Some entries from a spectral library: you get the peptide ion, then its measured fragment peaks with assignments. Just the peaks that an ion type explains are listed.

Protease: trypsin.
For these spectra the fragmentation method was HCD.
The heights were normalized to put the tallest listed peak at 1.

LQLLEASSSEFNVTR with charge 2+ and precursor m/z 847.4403
#1 120.081 (int. 0.367) "immonium F"
#2 158.093 (int. 0.046) "y1-NH3"
#3 173.129 (int. 0.049) "int(VT-CO)"
#4 175.120 (int. 0.380) "y1"
#5 199.181 (int. 0.138) "int(LL-CO)"
#6 201.124 (int. 0.058) "int(VT)"
#7 214.156 (int. 0.067) "a2"
#8 215.140 (int. 0.089) "int(LE-CO)"
#9 225.124 (int. 0.183) "b2-NH3"
#10 227.177 (int. 0.120) "int(LL)"
#11 242.151 (int. 1.000) "b2"
#12 243.133 (int. 0.061) "int(LE)"
#13 276.168 (int. 0.068) "y2"
#14 338.213 (int. 0.049) "b3-NH3"
#15 355.236 (int. 0.402) "b3"
#16 636.354 (int. 0.087) "y5"
#17 765.396 (int. 0.063) "y6"
#18 852.422 (int. 0.121) "y7"
#19 939.457 (int. 0.192) "y8"
#20 1026.490 (int. 0.394) "y9"
#21 1097.526 (int. 0.487) "y10"
#22 1208.563 (int. 0.086) "y11-H2O"
#23 1226.571 (int. 0.522) "y11"
#24 1339.656 (int. 0.333) "y12"
#25 1452.740 (int. 0.279) "y13"
Chance of being right: 0.99

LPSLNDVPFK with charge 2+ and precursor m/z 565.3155
#1 120.081 (int. 0.290) "immonium F"
#2 129.103 (int. 0.351) "y1-H2O"
#3 130.087 (int. 0.179) "y1-NH3"
#4 147.113 (int. 0.407) "y1"
#5 157.097 (int. 0.195) "int(PS-CO)"
#6 167.082 (int. 0.126) "int(PS-H2O)"
#7 173.129 (int. 0.126) "int(SL-CO)"
#8 183.113 (int. 0.042) "int(SL-H2O)"
#9 183.150 (int. 0.239) "a2"
#10 185.093 (int. 0.274) "int(PS)"
#11 197.129 (int. 0.048) "int(VP)"
#12 201.125 (int. 0.116) "int(SL)"
#13 211.145 (int. 0.167) "b2"
#14 217.135 (int. 0.138) "int(PF-CO)"
#15 245.130 (int. 0.160) "int(PF)"
#16 280.167 (int. 0.092) "b3-H2O"
#17 294.182 (int. 0.185) "y2"
#18 298.178 (int. 0.111) "b3"
#19 329.146 (int. 0.045) "int(NDV)"
#20 343.161 (int. 0.052) "int(LND)"
#21 373.226 (int. 0.056) "y3-H2O"
#22 391.235 (int. 1.000) "y3"
#23 412.222 (int. 0.062) "int(PSLN)"
#24 430.193 (int. 0.100) "int(SLND)"
#25 490.304 (int. 0.240) "y4"
#26 508.776 (int. 0.483) "y9++"
#27 527.248 (int. 0.212) "int(PSLND)"
#28 605.334 (int. 0.087) "y5"
#29 626.314 (int. 0.100) "int(PSLNDV)"
#30 640.336 (int. 0.051) "b6"
#31 719.374 (int. 0.236) "y6"
#32 739.402 (int. 0.054) "b7"
#33 832.459 (int. 0.245) "y7"
#34 919.492 (int. 0.628) "y8"
#35 1016.540 (int. 0.122) "y9"
Chance of being right: 0.99

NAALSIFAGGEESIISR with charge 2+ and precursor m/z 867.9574
#1 120.081 (int. 0.902) "immonium F"
#2 175.119 (int. 0.495) "y1"
#3 186.088 (int. 0.596) "b2"
#4 257.126 (int. 0.698) "b3"
#5 439.230 (int. 0.362) "b5-H2O"
#6 890.460 (int. 0.273) "y8"
#7 947.480 (int. 0.628) "y9"
#8 1018.520 (int. 0.490) "y10"
#9 1165.587 (int. 1.000) "y11"
#10 1278.672 (int. 0.232) "y12"
#11 1365.708 (int. 0.732) "y13"
Chance of being right: 0.99